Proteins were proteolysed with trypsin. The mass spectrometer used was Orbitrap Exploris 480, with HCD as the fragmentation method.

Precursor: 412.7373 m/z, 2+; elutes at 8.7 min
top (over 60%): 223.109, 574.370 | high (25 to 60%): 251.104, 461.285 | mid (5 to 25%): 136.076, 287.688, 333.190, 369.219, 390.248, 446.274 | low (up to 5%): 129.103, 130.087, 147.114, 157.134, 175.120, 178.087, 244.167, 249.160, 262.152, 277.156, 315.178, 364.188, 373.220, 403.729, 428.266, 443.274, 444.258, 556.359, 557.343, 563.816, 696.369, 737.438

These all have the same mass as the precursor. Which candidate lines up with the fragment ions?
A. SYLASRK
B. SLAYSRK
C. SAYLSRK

Choice A (SYLASRK).

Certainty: 99%
Fragment annotation: 147.114 [y1], 390.248 [y3], 461.285 [y4], 574.370 [y5], 287.688 [y5++], 737.438 [y6], 369.219 [y6++], 251.104 [b2], 364.188 [b3], 129.103 [y1-H2O], 130.087 [y1-NH3], 373.220 [y3-NH3], 443.274 [y4-H2O], 444.258 [y4-NH3], 556.359 [y5-H2O], 557.343 [y5-NH3], 223.109 [a2], 403.729 [p-H2O++], 249.160 [internal-YL-CO], 277.156 [internal-YL], 315.178 [internal-ASR], 428.266 [internal-LASR], 136.076 [imm(Y)]